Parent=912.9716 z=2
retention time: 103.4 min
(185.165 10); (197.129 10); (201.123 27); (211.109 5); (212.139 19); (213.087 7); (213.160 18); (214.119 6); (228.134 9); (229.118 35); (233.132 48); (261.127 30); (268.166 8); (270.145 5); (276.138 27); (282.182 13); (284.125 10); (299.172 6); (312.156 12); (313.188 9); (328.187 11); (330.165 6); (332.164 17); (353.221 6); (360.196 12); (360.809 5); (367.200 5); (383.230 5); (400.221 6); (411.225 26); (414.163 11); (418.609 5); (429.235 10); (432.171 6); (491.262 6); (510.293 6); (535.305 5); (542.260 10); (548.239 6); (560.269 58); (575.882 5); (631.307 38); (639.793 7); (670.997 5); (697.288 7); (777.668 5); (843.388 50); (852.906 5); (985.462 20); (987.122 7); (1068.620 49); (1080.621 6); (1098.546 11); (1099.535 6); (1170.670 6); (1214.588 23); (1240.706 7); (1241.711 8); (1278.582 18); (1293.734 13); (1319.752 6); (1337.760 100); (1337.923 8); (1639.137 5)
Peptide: VEVTVQALAAPDAPSNDK
Confidence in the match: 90%
Formula: C78H129N21O29; Theoretical neutral mass: 1823.9265 Da; Error: +1.2 ppm; Backbone bonds with an ion: 8 of 17; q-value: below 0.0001; Organism: Chlorobaculum tepidum; Observed mass: 1823.929 Da; Order not shown by the fragments: V1-E2, V5-A7, P11-D12, P14-K18
Fragment assignments:
y5	560.27
y6	631.31
y8	843.39
y10	985.46
y11	1098.55
b2	229.12
b3	328.19
b4	429.24
y5-H2O	542.26
b2-H2O	211.11
b4-H2O	411.23
b5-H2O	510.29
a2	201.12
int. APD	284.13
int. VQA	299.17
int. EVT-H2O	312.16
int. QAL	313.19
int. EVT	330.17
int. LAAP	353.22
int. TVQA	400.22
int. PSND	414.16
Probable co-eluting peptide: M(ox)IATDPGSVNDM(ox)ASWAK (2+, m/z 913.41): b2 261.13, b3 332.16, y4 491.26, b5 548.24, y12 1278.58

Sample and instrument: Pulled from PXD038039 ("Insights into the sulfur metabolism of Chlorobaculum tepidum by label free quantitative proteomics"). The origin of the sample is Chlorobaculum tepidum TLS. Sample conditions: material: whole cell lysate; time: 40 hours post incubation. Proteins were subjected to digestion with trypsin. Fragmentation | HCD.